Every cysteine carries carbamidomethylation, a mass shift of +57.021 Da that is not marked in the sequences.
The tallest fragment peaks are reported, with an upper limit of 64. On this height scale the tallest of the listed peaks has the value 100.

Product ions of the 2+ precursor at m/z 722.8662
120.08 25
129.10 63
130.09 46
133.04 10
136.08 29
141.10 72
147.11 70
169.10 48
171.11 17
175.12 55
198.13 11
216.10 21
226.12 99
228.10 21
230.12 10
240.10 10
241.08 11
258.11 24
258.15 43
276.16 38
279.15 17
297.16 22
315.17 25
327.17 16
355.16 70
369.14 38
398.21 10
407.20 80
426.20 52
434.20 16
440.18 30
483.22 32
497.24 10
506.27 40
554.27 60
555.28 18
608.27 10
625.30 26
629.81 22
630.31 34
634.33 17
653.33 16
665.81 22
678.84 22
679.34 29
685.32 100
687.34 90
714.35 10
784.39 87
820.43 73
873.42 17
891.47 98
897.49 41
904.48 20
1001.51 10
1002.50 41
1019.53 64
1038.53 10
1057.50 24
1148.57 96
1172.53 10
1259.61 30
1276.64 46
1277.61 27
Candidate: APQEQAVSQVMEK
Posterior probability: 99%
Calculated monoisotopic mass: 1443.7028 Da; Precursor mass error: +10.4 ppm; Share of listed intensity explained: 73%; Neutral mass: 1443.718 Da
Explained peaks: 129.10 y1-H2O | 130.09 y1-NH3 | 141.10 a2 | 147.11 y1 | 169.10 b2 | 171.11 int(AV) | 198.13 int(PQ-CO) | 216.10 int(SQ) | 226.12 int(PQ) | 230.12 int(QE-CO) | 240.10 int(QE-H2O) | 258.11 int(QE) | 258.15 y2-H2O | 276.16 y2 | 279.15 b3-H2O | 297.16 b3 | 315.17 int(VSQ) | 355.16 int(PQE) | 398.21 a4 | 407.20 y3 | 426.20 b4 | 483.22 int(PQEQ) | 506.27 y4 | 554.27 b5 | 608.27 b6-NH3 | 625.30 b6 | 629.81 y11-H2O++ | 630.31 y11-NH3++ | 634.33 y5 | 653.33 int(PQEQAV) | 678.84 y12-NH3++ | 679.34 y12-NH3++ isotope | 687.34 y12++ | 714.35 precursor-NH3++ | 820.43 y7 | 891.47 y8 | 1001.51 y9-H2O | 1002.50 y9-NH3 | 1019.53 y9 | 1038.53 b10 | 1148.57 y10 | 1259.61 y11-NH3 | 1276.64 y11

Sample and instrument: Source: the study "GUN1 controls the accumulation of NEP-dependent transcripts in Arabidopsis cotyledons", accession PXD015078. The biological material was derived from Arabidopsis thaliana. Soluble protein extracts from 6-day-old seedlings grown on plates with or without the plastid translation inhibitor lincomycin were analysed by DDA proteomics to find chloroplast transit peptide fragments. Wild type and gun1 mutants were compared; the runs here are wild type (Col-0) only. Sample conditions: strain: Col-0; genotype: wild type; material: seedlings (cotyledons); treatment: lincomycin; time: 6 days after sowing; extract: soluble protein fraction. Proteins were digested with trypsin. Acquisition instrument: Q Exactive.